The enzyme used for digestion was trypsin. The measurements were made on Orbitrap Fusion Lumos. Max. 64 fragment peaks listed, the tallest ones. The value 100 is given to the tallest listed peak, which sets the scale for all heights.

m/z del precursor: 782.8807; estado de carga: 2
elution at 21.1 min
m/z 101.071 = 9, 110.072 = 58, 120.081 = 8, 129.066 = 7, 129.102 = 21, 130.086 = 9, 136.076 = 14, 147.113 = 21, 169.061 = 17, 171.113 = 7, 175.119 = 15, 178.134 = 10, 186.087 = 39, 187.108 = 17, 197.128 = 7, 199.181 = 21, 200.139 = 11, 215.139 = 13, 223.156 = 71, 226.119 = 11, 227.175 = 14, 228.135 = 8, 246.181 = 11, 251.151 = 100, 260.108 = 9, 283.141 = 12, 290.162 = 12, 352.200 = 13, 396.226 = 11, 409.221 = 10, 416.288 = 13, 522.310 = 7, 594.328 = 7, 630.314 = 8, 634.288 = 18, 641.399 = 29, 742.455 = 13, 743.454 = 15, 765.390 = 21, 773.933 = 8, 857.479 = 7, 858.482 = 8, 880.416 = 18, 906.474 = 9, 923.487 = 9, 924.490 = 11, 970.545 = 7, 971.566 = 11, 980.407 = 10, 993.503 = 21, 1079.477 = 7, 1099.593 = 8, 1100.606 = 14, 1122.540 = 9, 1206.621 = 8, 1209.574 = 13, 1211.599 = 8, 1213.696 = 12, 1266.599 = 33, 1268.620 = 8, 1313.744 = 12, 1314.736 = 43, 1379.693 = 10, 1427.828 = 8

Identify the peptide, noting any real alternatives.
GQLGSELDNEIAYR 99%

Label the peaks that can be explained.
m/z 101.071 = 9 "imm. Q", 110.072 = 58 "none", 120.081 = 8 "none", 129.066 = 7 "none", 129.102 = 21 "none", 130.086 = 9 "none", 136.076 = 14 "imm. Y", 147.113 = 21 "none", 169.061 = 17 "b2-NH3", 171.113 = 7 "none", 175.119 = 15 "y1", 178.134 = 10 "none", 186.087 = 39 "b2", 187.108 = 17 "none", 197.128 = 7 "none", 199.181 = 21 "none", 200.139 = 11 "none", 215.139 = 13 "none", 223.156 = 71 "none", 226.119 = 11 "none", 227.175 = 14 "none", 228.135 = 8 "none", 246.181 = 11 "none", 251.151 = 100 "none", 260.108 = 9 "none", 283.141 = 12 "none", 290.162 = 12 "none", 352.200 = 13 "none", 396.226 = 11 "none", 409.221 = 10 "y3", 416.288 = 13 "none", 522.310 = 7 "y4", 594.328 = 7 "none", 630.314 = 8 "none", 634.288 = 18 "none", 641.399 = 29 "none", 742.455 = 13 "none", 743.454 = 15 "none", 765.390 = 21 "y6", 773.933 = 8 "none", 857.479 = 7 "none", 858.482 = 8 "none", 880.416 = 18 "y7", 906.474 = 9 "none", 923.487 = 9 "none", 924.490 = 11 "none", 970.545 = 7 "none", 971.566 = 11 "none", 980.407 = 10 "none", 993.503 = 21 "y8", 1079.477 = 7 "none", 1099.593 = 8 "none", 1100.606 = 14 "none", 1122.540 = 9 "y9", 1206.621 = 8 "none", 1209.574 = 13 "y10", 1211.599 = 8 "none", 1213.696 = 12 "none", 1266.599 = 33 "y11", 1268.620 = 8 "none", 1313.744 = 12 "none", 1314.736 = 43 "none", 1379.693 = 10 "y12", 1427.828 = 8 "none"

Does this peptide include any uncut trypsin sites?
Zero missed sites.

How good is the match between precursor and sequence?
Theory gives m/z 782.8837; the error is then -3.9 ppm.

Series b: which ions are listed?
b2.

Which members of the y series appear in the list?
y1, y3, y4, y6, y7, y8, y9, y10, y11 and y12.